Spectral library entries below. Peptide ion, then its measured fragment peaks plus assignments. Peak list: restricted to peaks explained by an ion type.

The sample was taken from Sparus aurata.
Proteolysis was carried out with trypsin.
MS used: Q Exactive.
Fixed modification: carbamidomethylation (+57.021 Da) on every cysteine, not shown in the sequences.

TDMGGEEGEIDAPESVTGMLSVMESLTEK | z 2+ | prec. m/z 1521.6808
227.101(98) int. PE
244.091(112) int. GGE
316.112(102) int. GEE
377.202(134) y3
573.195(146) b6-H2O
577.317(284) y5
591.205(189) b6
706.362(254) y6
720.247(148) b7
759.255(125) b8-H2O
837.400(572) y7
888.301(281) b9-H2O
906.313(295) b9
936.468(115) y8
1001.386(154) b10-H2O
1023.495(462) y9
1134.418(118) b11
1136.585(298) y10
1187.444(143) b12-H2O
1205.455(245) b12
1324.644(280) y12
1425.687(540) y13
1611.779(168) y15
1612.780(208) y15 13C
1740.838(163) y16
1820.863(133) y17-NH3
1837.884(999) y17
1891.913(143) y18-NH3
1908.919(315) y18
2023.939(215) y19
2137.010(190) y20
Certainty: 0.99

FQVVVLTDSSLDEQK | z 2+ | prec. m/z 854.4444
120.080(707) imm F
129.102(356) y1-H2O
130.085(149) y1-NH3
147.112(352) y1
258.144(134) y2-NH3
259.106(173) b2-NH3
276.133(999) b2
375.201(315) b3
474.269(247) b4
519.239(98) y4
1022.459(217) y9
1118.512(93) y10-NH3
1135.546(290) y10
1234.612(241) y11
1333.677(220) y12
1432.741(124) y13
Certainty: 0.99